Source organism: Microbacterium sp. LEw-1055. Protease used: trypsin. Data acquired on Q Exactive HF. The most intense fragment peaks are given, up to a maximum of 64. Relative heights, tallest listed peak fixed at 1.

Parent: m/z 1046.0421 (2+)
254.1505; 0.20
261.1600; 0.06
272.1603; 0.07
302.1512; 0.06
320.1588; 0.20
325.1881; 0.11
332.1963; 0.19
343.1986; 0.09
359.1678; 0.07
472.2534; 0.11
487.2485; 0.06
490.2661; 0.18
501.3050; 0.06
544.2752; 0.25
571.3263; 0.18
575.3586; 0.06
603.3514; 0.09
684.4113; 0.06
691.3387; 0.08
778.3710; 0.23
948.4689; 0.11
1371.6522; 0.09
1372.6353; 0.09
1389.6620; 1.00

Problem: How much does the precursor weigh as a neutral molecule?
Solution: In daltons, 2090.070, from (m/z − 1.00728) × 2.

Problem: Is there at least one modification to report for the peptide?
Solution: The answer is no.

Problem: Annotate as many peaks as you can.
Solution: y(4) at 487.2485, y(5) +G at 544.2752, y(6) +F at 691.3387, y(7) +S at 778.3710, y(9) +GL at 948.4689, y(14) at 1389.6620, b(3) +GIT at 272.1603, b(4) +A at 343.1986, b(5) +F at 490.2661, b(6) +L at 603.3514, y(14)-18 at 1371.6522, y(14)-17 at 1372.6353, b(3)-18 at 254.1505, b(4)-18 at 325.1881, b(5)-18 at 472.2534, b(7)-18 at 684.4113, a(6) at 575.3586, int FL at 261.1600, int FGP at 302.1512, int TAF at 320.1588, int AFL at 332.1963

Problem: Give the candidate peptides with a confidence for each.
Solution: GITAFLVPGDATGLSFGPNEK
How sure: 99%

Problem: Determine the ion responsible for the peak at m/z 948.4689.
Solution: m/z 948.4689 is y(9): the last 9 residues (GLSFGPNEK), charge 1+.